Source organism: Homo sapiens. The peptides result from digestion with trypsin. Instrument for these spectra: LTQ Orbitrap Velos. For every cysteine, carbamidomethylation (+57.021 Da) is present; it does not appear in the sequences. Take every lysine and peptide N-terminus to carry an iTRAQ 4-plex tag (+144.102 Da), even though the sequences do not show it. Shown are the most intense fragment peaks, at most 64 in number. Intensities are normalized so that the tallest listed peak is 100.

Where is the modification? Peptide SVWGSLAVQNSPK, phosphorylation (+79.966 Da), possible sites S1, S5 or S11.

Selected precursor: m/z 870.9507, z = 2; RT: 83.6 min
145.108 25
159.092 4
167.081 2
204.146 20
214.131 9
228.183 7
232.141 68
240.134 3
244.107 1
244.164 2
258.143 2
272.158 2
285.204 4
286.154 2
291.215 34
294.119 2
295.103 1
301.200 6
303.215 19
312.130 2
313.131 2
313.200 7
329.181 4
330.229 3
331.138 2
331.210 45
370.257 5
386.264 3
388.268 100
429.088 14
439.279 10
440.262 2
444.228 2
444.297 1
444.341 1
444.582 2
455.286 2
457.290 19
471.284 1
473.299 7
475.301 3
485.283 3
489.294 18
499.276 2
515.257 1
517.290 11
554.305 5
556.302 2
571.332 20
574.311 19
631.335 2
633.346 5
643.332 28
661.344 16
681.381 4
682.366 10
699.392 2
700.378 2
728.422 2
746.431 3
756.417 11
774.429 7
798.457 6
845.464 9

Agreement with b5 at 661.344, b6 at 774.429 and b7 at 845.464 is found for S11 but not for S5. Placement on S11 fits b1 at 232.141, b2 at 331.210 and b4 at 574.311; placement on S1 does not. The modification sits at S11, so the peptide is SVWGSLAVQNS[Phospho]PK.

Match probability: 0.99
Interpreted peaks: [(388.268, "y2"), (232.141, "b1"), (331.210, "b2"), (291.215, "y1"), (643.332, "b5-H2O"), (145.108, "whole tag"), (571.332, "y4-H3PO4"), (204.146, "a1"), (457.290, "y3-H3PO4"), (574.311, "b4"), (303.215, "a2"), (489.294, "a3"), (661.344, "b5"), (756.417, "b6-H2O"), (517.290, "b3"), (845.464, "b7"), (774.429, "b6"), (313.200, "b2-H2O"), (798.457, "y6-H3PO4"), (370.257, "y2-H2O"), (633.346, "a5"), (159.092, "immonium W"), (329.181, "int GSLA"), (240.134, "int GSL-H2O"), (746.431, "a6"), (699.392, "y5-H3PO4"), (331.138, "int WGS"), (313.131, "int WGS-H2O"), (258.143, "int GSL"), (272.158, "int SLA"), (556.302, "b4-H2O"), (444.228, "int WGSL"), (286.154, "int VW"), (499.276, "b3-H2O"), (244.107, "int WG")]